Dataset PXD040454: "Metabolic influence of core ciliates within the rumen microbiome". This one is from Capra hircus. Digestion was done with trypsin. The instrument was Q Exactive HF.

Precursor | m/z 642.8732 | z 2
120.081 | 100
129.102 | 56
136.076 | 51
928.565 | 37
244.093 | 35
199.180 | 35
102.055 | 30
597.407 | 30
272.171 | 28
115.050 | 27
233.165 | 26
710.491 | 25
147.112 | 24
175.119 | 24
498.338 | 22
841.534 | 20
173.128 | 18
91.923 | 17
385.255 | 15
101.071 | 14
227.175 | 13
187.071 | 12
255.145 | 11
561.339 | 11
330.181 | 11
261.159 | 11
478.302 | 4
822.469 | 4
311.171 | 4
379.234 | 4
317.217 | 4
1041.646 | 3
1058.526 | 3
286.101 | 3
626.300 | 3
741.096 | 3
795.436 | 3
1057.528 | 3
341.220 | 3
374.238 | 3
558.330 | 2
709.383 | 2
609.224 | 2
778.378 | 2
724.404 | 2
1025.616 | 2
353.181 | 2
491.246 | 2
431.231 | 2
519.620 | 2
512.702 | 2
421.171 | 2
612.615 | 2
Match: GGELSMLVLLPR 0.99
Modified residues: none; Matched intensity: 40%; Bond coverage: 10 of 11; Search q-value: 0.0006; Observed mass: 1283.732 Da
What each peak is:
m/z 102.06: imm(E)
m/z 115.05: b2
m/z 175.12: y1
m/z 244.09: b3
m/z 255.15: y2-NH3
m/z 272.17: y2
m/z 385.26: y3
m/z 431.23: internal SMLV
m/z 498.34: y4
m/z 597.41: y5
m/z 710.49: y6
m/z 841.53: y7
m/z 928.57: y8
m/z 1041.65: y9